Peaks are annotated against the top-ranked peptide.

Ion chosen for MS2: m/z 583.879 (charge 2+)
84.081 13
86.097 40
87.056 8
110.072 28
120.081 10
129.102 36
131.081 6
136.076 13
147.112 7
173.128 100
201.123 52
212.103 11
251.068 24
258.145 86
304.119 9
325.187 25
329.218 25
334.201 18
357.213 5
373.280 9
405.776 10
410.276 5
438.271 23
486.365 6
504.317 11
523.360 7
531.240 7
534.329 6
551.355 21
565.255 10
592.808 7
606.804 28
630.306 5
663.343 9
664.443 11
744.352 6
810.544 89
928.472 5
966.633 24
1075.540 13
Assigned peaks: a2 173.128 | y7 810.544 | b3 258.145 | b2 201.123 | immonium L/I 86.097 | y1-18 129.102 | internal PNL 325.187 | a4 329.218 | y9 966.633 | internal PNLL 438.271 | internal PNLLL 551.355 | immonium K-17 84.081 | internal PN 212.103 | internal PNLLLL 664.443 | y7(2+) 405.776 | y3 373.280 | immonium N 87.056 | y1 147.112 | y4 486.365 | b4 357.213
Top hit: SLGVPNLLLLK
Match confidence: very high
PTMs: none | Calculated monoisotopic mass: 1165.7434 Da | Intensity explained: 73% | Cleavages seen: 6 of 10 | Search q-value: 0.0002

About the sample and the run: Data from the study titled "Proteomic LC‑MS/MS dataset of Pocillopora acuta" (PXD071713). Species of origin: Pocillopora acuta. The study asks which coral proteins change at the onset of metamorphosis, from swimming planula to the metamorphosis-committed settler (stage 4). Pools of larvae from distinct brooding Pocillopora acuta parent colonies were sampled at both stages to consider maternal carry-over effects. Conditions of this sample: material: whole larvae (pool of 10); time: stage 4 settler. The sample was digested using trypsin. Acquisition: HCD on Q Exactive HF.